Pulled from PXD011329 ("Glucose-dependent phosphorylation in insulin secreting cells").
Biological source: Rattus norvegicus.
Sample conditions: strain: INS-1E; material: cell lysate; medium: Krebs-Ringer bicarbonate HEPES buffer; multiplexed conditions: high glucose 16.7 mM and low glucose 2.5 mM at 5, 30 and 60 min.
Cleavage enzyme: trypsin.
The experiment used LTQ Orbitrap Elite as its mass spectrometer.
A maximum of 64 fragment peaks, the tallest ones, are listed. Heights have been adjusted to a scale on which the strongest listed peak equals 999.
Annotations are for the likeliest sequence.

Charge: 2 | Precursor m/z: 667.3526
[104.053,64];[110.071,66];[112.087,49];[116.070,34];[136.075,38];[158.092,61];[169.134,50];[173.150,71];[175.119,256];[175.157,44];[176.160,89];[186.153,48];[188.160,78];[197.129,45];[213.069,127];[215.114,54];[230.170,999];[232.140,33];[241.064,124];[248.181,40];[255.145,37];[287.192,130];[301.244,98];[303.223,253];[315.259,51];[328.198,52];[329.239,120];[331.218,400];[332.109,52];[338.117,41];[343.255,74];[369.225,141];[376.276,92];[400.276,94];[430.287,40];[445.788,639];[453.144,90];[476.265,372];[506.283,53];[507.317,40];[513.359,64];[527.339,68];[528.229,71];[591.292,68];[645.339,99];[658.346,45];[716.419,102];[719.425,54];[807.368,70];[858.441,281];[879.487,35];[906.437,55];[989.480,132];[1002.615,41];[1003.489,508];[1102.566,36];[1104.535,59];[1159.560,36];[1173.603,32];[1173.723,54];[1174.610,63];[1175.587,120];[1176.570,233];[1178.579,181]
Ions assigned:
ion	m/z
y1	175.119
y2	232.140
y4	476.265
y5	591.292
y7	807.368
y8	906.437
y9	1003.489
b1	331.218
b3	527.339
b6	858.441
b7	989.480
b8	1102.566
y1-17	158.092
y2-17	215.114
y3-17	328.198
a1	303.223
a2	400.276
parent-18^2	658.346
int SED	332.109
int PVSED	528.229
imm(M)	104.053
imm(R-17)	112.087
tag ion	230.170
Peptide call: (+229.16)-TPVSEDMLGR
Match probability: 0.99
Runners-up: n/a
PTMs: a TMT 6/10/11-plex tag on the N-terminus
Precursor error: -0.3 ppm
Explained intensity: 53%